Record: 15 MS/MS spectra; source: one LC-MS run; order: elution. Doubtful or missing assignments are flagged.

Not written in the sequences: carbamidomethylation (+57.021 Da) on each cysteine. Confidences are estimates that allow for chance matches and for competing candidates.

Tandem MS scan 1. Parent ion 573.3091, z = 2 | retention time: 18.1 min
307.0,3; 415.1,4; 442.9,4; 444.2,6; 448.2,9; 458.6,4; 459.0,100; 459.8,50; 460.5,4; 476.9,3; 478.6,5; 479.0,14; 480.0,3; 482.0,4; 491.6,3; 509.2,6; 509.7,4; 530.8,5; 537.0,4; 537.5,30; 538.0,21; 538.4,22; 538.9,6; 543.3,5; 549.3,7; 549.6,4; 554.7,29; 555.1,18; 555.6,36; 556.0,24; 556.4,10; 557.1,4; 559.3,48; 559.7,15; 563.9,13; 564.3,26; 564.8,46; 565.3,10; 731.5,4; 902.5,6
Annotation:
* 564.8 = precursor-H2O^2
* 448.2 = b(3)
* 902.5 = b(8)
* 731.5 = b(6)
* 415.1 = y(4)
Proposed sequence: KYRPGENGPK
Estimated confidence: 0.90
Modified residues: none; Chemical formula: C50H80N16O15; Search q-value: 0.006; Order not shown by the fragments: K1-R3, P4-E6, N7-G8, P9-K10

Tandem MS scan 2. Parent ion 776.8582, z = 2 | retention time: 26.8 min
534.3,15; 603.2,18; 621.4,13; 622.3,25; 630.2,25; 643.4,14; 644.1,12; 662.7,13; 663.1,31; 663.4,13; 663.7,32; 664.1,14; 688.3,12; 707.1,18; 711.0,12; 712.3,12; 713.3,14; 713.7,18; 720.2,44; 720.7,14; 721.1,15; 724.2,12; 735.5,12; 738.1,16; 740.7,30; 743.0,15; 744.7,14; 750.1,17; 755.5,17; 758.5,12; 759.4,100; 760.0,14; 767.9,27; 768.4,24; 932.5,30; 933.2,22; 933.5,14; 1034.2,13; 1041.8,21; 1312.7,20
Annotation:
* 720.2 = y(11)^2
* 932.5 = y(7)
* 767.9 = precursor-H2O^2
* 621.4 = b(5)
Proposed sequence: LKDYTPCQEQDR
Estimated confidence: 0.60

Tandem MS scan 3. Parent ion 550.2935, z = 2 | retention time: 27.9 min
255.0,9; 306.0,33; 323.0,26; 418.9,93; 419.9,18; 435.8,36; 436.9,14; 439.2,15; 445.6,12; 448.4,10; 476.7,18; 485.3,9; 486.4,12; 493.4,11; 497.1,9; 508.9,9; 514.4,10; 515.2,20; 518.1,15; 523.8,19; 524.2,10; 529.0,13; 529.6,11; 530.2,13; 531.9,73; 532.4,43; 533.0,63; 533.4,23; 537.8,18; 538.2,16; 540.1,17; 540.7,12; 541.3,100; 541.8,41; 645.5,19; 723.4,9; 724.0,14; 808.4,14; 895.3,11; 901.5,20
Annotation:
* 541.3 = precursor-H2O^2
* 645.5 = y(6)
* 808.4 = y(7)
* 895.3 = y(8)
* 524.2 = b(5)-H2O
* 448.4 = y(8)^2
Proposed sequence: FGSYSSVKPK
Estimated confidence: 0.99
Modified residues: none; Chemical formula: C51H78N12O15; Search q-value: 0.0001; Order not shown by the fragments: F1-G2, S5-K10

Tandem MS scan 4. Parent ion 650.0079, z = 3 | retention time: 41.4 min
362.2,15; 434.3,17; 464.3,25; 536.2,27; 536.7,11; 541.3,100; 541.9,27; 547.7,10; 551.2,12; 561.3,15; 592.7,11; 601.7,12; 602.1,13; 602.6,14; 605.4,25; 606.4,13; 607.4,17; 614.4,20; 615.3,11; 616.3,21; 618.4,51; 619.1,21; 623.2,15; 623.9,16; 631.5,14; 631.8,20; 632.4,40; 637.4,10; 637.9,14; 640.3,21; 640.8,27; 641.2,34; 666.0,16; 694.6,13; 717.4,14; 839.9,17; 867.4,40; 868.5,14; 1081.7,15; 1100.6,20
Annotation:
* 541.3 = y(12)^2
* 618.4 = y(7)
* 632.4 = y(14)-H2O^2
* 867.4 = b(7)
* 641.2 = y(14)^2
* 464.3 = y(10)^2
* 616.3 = b(11)^2
* 607.4 = b(11)-H2O^2
* 434.3 = b(7)^2
* 666.0 = b(12)^2
* 561.3 = y(6)
* 1081.7 = y(12)
* 717.4 = y(8)
* 868.5 = b(7) iso1
* 694.6 = b(13)^2
Proposed sequence: CLHQQSLPGPLVGGNVGSK
Estimated confidence: 0.90
Modified residues: only the fixed ones; Chemical formula: C83H138N26O26S; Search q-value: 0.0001; Order not shown by the fragments: C1-Q5, S6-L7, P8-G9, P10-L11, G14-K19

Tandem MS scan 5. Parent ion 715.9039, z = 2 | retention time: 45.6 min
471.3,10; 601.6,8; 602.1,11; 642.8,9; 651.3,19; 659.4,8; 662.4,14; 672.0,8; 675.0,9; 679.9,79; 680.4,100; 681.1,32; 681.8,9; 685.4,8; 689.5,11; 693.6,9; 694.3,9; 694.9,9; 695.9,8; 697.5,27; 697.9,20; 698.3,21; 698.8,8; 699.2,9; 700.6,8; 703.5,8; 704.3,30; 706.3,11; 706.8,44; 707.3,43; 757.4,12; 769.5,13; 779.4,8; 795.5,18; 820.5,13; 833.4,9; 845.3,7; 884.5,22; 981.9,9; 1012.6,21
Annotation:
* 706.8 = precursor-H2O^2
* 884.5 = y(8)
* 1012.6 = y(9)
* 662.4 = b(6)
* 769.5 = y(7)
* 833.4 = b(8)
Proposed sequence: TGFLKDGNPIQLK
Estimated confidence: 0.90
Modified residues: none; Chemical formula: C65H107N17O19; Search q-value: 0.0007; Order not shown by the fragments: T1-L4, G7-N8, P9-K13

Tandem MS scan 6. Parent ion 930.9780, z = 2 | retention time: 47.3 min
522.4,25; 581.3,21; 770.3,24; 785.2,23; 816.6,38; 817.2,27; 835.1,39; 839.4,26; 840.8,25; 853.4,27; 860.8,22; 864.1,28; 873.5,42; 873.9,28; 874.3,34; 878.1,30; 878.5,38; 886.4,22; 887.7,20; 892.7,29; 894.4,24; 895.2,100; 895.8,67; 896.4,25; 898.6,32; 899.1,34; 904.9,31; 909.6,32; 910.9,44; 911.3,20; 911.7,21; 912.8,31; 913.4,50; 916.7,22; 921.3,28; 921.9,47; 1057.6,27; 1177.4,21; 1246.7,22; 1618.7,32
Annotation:
* 921.9 = precursor-H2O^2
* 873.5 = y(17)^2
* 522.4 = y(4)
* 894.4 = b(10)-H2O
* 770.3 = a(9)
* 581.3 = y(10)^2
Proposed sequence: DAIASGEGPNKALDYAIR
Estimated confidence: 0.60

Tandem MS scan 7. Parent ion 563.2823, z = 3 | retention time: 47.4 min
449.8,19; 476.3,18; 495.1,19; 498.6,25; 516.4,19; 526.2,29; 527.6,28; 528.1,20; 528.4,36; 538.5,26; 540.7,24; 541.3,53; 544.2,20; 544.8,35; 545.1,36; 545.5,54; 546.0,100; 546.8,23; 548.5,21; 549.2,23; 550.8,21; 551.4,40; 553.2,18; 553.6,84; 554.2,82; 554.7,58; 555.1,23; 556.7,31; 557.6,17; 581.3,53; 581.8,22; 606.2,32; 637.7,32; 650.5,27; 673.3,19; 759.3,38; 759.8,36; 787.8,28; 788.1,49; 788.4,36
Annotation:
* 581.3 = y(11)^2
* 788.1 = y(16)^2
* 759.3 = y(15)^2
* 637.7 = y(12)^2
* 673.3 = y(13)^2
* 495.1 = y(9)^2
Proposed sequence: LGGDALGDYLSTHPSGK
Estimated confidence: 0.99
Modified residues: none; Chemical formula: C73H114N20O26; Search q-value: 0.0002; Order not shown by the fragments: G3-D4, G7-D8, Y9-K17

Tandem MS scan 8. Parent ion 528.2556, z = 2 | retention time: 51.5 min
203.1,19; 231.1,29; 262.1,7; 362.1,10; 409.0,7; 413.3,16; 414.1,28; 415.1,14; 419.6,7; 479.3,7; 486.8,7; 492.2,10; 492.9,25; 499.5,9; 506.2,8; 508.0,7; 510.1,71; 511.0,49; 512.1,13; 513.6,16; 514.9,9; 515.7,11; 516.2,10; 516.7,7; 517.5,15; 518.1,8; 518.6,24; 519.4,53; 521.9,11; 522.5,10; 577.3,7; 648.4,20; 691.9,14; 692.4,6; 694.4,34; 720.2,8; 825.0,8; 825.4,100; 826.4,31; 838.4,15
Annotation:
* 825.4 = y(7)
* 519.4 = precursor-H2O^2
* 694.4 = y(6)
* 826.4 = y(7) iso1
* 231.1 = b(2)
* 203.1 = a(2)
* 413.3 = y(7)^2
* 362.1 = b(3)
* 516.2 = b(5)-H2O
* 522.5 = y(4)
* 506.2 = a(5)
* 262.1 = y(2)
Proposed sequence: VMMGDFISR
Estimated confidence: 0.99
Modified residues: none; Chemical formula: C45H74N12O13S2; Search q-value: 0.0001; Order not shown by the fragments: V1-M2, G4-D5, F6-I7, S8-R9

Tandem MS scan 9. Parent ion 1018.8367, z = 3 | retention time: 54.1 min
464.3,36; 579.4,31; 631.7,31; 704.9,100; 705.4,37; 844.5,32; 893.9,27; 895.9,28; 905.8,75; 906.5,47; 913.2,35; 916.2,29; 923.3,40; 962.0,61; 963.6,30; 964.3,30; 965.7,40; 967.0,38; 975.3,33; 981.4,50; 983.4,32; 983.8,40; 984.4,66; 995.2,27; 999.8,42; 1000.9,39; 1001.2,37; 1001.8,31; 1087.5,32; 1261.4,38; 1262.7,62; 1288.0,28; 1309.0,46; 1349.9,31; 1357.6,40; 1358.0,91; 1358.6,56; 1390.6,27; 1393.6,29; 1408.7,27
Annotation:
* 704.9 = y(13)^2
* 1358.0 = y(26)^2
* 905.8 = y(26)^3
* 981.4 = y(29)^3
* 1309.0 = y(25)^2
* 1261.4 = y(12)
* 464.3 = y(4)
* 844.5 = y(24)^3
* 579.4 = y(5)
* 964.3 = y(9)
* 1393.6 = y(27)^2
* 1288.0 = b(26)-NH3^2
* 1390.6 = b(28)^2 or y(13)-H2O
* 1408.7 = y(13)
Proposed sequence: LGVAPSKNDGFSLTSGDFPSLGAEKDTSEK
Estimated confidence: 0.90
Modified residues: none; Chemical formula: C132H208N34O49; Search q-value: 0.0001; Order not shown by the fragments: G2-V3, K7-D17, P19-L21, G22-K25, T27-K30

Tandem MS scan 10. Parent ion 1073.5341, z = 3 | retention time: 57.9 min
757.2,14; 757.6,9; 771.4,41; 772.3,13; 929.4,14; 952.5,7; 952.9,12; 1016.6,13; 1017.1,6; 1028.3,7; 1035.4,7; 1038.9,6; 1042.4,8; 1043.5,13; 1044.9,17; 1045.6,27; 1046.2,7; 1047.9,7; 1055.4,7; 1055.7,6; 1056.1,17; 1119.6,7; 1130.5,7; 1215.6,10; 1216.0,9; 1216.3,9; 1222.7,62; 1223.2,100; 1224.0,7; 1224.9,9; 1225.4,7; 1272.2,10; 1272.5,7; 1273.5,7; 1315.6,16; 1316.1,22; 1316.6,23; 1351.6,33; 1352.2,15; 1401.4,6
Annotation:
* 1222.7 = y(25)^2
* 771.4 = y(8)
* 1351.6 = y(28)^2
* 1045.6 = b(21)^2
* 1316.1 = y(27)^2
* 929.4 = y(10)
* 757.2 = b(8)-H2O
* 772.3 = y(8) iso1
* 1215.6 = b(25)-H2O^2
* 1272.2 = y(26)^2
* 1224.9 = b(25)^2
* 1042.4 = y(11)
* 1130.5 = y(23)^2
Proposed sequence: AMESVASVPSADLTEKGSDLTSLSAPAISNGGR
Estimated confidence: 0.90
Modified residues: none; Chemical formula: C133H224N38O52S; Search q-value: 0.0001; Order not shown by the fragments: A1-V5, P9-S10, A11-T21, S24-A25, P26-R33

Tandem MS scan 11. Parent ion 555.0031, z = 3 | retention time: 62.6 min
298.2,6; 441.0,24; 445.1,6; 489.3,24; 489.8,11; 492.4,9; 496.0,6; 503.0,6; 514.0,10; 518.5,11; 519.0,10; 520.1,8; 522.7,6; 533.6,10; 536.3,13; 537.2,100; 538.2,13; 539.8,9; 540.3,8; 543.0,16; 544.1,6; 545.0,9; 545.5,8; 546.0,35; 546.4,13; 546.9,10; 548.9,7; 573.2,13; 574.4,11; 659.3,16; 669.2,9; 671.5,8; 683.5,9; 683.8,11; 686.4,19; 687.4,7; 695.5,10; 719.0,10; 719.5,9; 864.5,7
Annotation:
* 537.2 = b(10)-H2O^2
* 546.0 = b(10)^2
* 489.3 = b(9)^2
* 686.4 = y(6)
* 659.3 = b(12)^2
* 573.2 = y(5)
* 683.8 = y(12)^2
* 719.0 = y(13)^2
* 864.5 = b(8)
* 687.4 = y(6) iso1
* 445.1 = y(4)
* 298.2 = b(3)
Proposed sequence: LIAPQVNQLLQVAQK
Estimated confidence: 0.90
Modified residues: none; Chemical formula: C75H131N21O21; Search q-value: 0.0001; Order not shown by the fragments: P4-Q8, A13-K15

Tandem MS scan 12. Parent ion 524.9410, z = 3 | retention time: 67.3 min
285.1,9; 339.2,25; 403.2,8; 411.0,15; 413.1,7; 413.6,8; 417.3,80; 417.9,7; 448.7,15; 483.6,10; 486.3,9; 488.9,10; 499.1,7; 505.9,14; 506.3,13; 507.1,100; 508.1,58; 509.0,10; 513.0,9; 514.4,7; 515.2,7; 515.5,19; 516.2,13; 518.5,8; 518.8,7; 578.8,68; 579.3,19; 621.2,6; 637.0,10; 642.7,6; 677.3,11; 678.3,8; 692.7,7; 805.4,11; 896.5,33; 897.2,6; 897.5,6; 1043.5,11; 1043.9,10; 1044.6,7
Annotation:
* 417.3 = y(4)
* 578.8 = b(10)^2
* 896.5 = b(8)
* 339.2 = y(6)^2
* 448.7 = b(8)^2
* 1043.5 = b(9)
* 677.3 = y(6)
* 805.4 = y(8)
* 403.2 = y(8)^2
* 413.1 = b(7)^2
* 621.2 = b(5)
Proposed sequence: LSYEQFGAFLGNVK
Estimated confidence: 0.90
Modified residues: none; Chemical formula: C74H109N17O21; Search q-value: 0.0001; Order not shown by the fragments: L1-Q5, G11-K14

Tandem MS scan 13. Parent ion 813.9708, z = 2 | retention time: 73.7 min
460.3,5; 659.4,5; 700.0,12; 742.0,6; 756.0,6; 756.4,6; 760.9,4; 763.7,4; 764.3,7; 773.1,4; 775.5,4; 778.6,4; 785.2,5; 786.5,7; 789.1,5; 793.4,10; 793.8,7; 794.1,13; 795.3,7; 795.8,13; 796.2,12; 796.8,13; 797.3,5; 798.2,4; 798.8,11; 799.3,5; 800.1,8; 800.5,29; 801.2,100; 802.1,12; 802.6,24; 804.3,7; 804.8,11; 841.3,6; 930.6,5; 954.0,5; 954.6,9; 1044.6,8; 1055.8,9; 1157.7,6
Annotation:
* 700.0 = y(12)^2
* 804.8 = precursor-H2O^2
* 954.6 = b(8)
* 1044.6 = y(9)
* 786.5 = y(7)
* 756.4 = y(13)^2
* 1157.7 = y(10)
* 841.3 = b(7)
Proposed sequence: DLQLLEEIIDKGLK
Estimated confidence: 0.90
Modified residues: none; Chemical formula: C73H127N17O24; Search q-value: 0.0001; Order not shown by the fragments: Q3-L4, I9-K14

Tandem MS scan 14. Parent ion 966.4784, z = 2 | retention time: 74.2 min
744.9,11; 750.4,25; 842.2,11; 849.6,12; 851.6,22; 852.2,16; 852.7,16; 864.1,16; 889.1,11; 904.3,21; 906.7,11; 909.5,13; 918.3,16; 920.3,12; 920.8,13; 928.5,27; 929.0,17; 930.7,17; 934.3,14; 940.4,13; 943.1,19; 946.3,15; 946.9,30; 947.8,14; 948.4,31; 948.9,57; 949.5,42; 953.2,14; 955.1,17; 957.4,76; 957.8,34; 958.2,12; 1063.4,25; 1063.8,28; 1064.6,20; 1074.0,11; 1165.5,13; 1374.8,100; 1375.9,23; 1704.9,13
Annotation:
* 1374.8 = y(12)
* 957.4 = precursor-H2O^2
* 1063.8 = y(9)
* 750.4 = y(6)
* 1375.9 = y(12) iso1
* 1064.6 = y(9) iso1
* 1165.5 = b(11)-NH3
* 1704.9 = y(15)
* 849.6 = y(7)
* 744.9 = y(13)^2
Proposed sequence: QVSENPDVVDVMLDLMK
Estimated confidence: 0.90
Modified residues: none; Chemical formula: C82H138N20O29S2; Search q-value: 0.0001; Order not shown by the fragments: Q1-V2, S3-E4, P6-V8, V9-D10, M12-K17

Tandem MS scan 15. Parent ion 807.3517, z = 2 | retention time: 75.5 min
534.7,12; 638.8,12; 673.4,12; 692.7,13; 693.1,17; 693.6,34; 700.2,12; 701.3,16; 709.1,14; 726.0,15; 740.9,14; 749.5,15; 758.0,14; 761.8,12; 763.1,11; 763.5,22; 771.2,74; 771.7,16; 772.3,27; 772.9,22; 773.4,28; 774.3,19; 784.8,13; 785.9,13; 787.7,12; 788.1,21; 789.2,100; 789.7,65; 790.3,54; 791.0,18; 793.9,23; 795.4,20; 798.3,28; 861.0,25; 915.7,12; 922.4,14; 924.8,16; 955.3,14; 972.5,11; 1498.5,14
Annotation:
* 789.2 = b(6)-NH3
* 798.3 = precursor-H2O^2
* 1498.5 = b(11) or y(11)
* 922.4 = y(7)
Proposed sequence: DSYYYNWPVYFP
Estimated confidence: 0.60

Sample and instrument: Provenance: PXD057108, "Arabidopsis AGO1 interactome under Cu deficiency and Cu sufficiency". The biological source of the sample is Arabidopsis thaliana. Experimental condition: strain: Col-0; material: seedlings; time: 12 days growth; extract: Strep-Tactin affinity purification of TST-AGO1 complexes. For digestion, trypsin was used. Mass spectrometer Orbitrap Fusion, fragmentation CID. The fragment scans are low resolution (about ±0.5 m/z).